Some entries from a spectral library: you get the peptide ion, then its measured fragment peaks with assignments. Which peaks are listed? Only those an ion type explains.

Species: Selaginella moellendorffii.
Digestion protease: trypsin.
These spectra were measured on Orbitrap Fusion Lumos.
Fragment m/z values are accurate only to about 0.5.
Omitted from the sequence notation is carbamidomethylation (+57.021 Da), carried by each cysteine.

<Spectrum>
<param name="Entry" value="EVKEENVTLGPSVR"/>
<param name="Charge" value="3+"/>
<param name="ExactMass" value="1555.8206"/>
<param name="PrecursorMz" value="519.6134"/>
<peaks>
<pt peak_mz="458.33" ab="100" ion="y4"/>
<pt peak_mz="541.58" ab="93" ion="b10-H2O²⁺"/>
<pt peak_mz="515.41" ab="86" ion="y5"/>
<pt peak_mz="550.48" ab="83" ion="b10²⁺"/>
<pt peak_mz="456.53" ab="56" ion="b8-H2O²⁺"/>
<pt peak_mz="628.50" ab="53" ion="y6"/>
<pt peak_mz="729.66" ab="46" ion="y7"/>
<pt peak_mz="365.26" ab="46" ion="b6²⁺ or y7²⁺"/>
<pt peak_mz="465.26" ab="32" ion="b8²⁺"/>
<pt peak_mz="415.05" ab="32" ion="y8²⁺ or b7²⁺"/>
<pt peak_mz="810.58" ab="30" ion="y8-H2O or b7-H2O"/>
<pt peak_mz="459.35" ab="26" ion="y4 13C"/>
<pt peak_mz="629.59" ab="24" ion="y6 13C"/>
<pt peak_mz="828.68" ab="23" ion="y8"/>
<pt peak_mz="472.06" ab="15" ion="y9²⁺"/>
<pt peak_mz="829.72" ab="12" ion="y8 13C"/>
</peaks>
</Spectrum>
Est. probability: 0.99

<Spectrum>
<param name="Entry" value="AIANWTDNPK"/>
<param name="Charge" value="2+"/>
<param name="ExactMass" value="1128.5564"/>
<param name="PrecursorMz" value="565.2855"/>
<peaks>
<pt peak_mz="945.69" ab="100" ion="y8"/>
<pt peak_mz="556.66" ab="84" ion="prec-H2O²⁺"/>
<pt peak_mz="946.63" ab="58" ion="y8 13C"/>
<pt peak_mz="473.42" ab="53" ion="y4"/>
<pt peak_mz="874.56" ab="44" ion="y7"/>
<pt peak_mz="574.38" ab="38" ion="y5"/>
<pt peak_mz="760.54" ab="28" ion="y6"/>
<pt peak_mz="875.54" ab="18" ion="y7 13C"/>
<pt peak_mz="761.53" ab="13" ion="y6 13C"/>
<pt peak_mz="539.38" ab="12" ion="b5-NH3"/>
<pt peak_mz="886.66" ab="11" ion="b8"/>
<pt peak_mz="575.37" ab="10" ion="y5 13C"/>
<pt peak_mz="869.61" ab="10" ion="b8-NH3"/>
<pt peak_mz="244.22" ab="9" ion="y2"/>
<pt peak_mz="185.06" ab="8" ion="b2"/>
<pt peak_mz="358.25" ab="8" ion="y3"/>
<pt peak_mz="464.49" ab="8" ion="y8-H2O²⁺"/>
<pt peak_mz="772.54" ab="8" ion="b7"/>
<pt peak_mz="256.20" ab="6" ion="b3"/>
<pt peak_mz="370.22" ab="5" ion="b4"/>
<pt peak_mz="640.44" ab="5" ion="b6-NH3"/>
<pt peak_mz="773.55" ab="4" ion="b7 13C"/>
<pt peak_mz="540.36" ab="4" ion="b5-NH3 13C"/>
<pt peak_mz="928.63" ab="4" ion="y8-NH3"/>
<pt peak_mz="528.47" ab="4" ion="a5"/>
<pt peak_mz="437.93" ab="4" ion="y7²⁺"/>
<pt peak_mz="887.67" ab="3" ion="b8 13C"/>
<pt peak_mz="474.39" ab="3" ion="y4 13C"/>
<pt peak_mz="657.55" ab="3" ion="b6"/>
<pt peak_mz="868.63" ab="2" ion="b8-H2O"/>
<pt peak_mz="641.39" ab="2" ion="b6-NH3 13C"/>
<pt peak_mz="359.25" ab="1" ion="y3 13C"/>
</peaks>
</Spectrum>
Est. probability: 0.99

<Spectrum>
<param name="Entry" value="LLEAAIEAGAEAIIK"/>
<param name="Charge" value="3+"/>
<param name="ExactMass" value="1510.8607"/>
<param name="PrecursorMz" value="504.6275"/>
<peaks>
<pt peak_mz="701.64" ab="100" ion="y7"/>
<pt peak_mz="740.57" ab="77" ion="b7"/>
<pt peak_mz="406.45" ab="59" ion="b8²⁺"/>
<pt peak_mz="683.61" ab="55" ion="b14²⁺"/>
<pt peak_mz="386.91" ab="50" ion="y8²⁺"/>
<pt peak_mz="434.93" ab="36" ion="b9²⁺"/>
<pt peak_mz="772.62" ab="35" ion="y8"/>
<pt peak_mz="702.58" ab="34" ion="y7 13C"/>
<pt peak_mz="611.48" ab="33" ion="b6"/>
<pt peak_mz="741.50" ab="33" ion="b7 13C"/>
<pt peak_mz="470.44" ab="30" ion="b10²⁺"/>
<pt peak_mz="451.46" ab="28" ion="y9²⁺"/>
<pt peak_mz="573.61" ab="27" ion="y5"/>
<pt peak_mz="644.58" ab="25" ion="y6"/>
<pt peak_mz="370.72" ab="24" ion="b7²⁺"/>
<pt peak_mz="444.42" ab="15" ion="y4"/>
<pt peak_mz="811.71" ab="13" ion="b8"/>
<pt peak_mz="773.66" ab="10" ion="y8 13C"/>
<pt peak_mz="322.83" ab="9" ion="y6²⁺"/>
<pt peak_mz="373.35" ab="9" ion="y3"/>
<pt peak_mz="868.76" ab="9" ion="b9"/>
<pt peak_mz="498.47" ab="8" ion="b5"/>
<pt peak_mz="425.87" ab="7" ion="b9-H2O²⁺"/>
<pt peak_mz="901.73" ab="6" ion="y9"/>
<pt peak_mz="645.71" ab="6" ion="y6 13C"/>
<pt peak_mz="634.51" ab="6" ion="y13-H2O²⁺"/>
<pt peak_mz="260.26" ab="6" ion="y2"/>
</peaks>
</Spectrum>
Est. probability: 0.99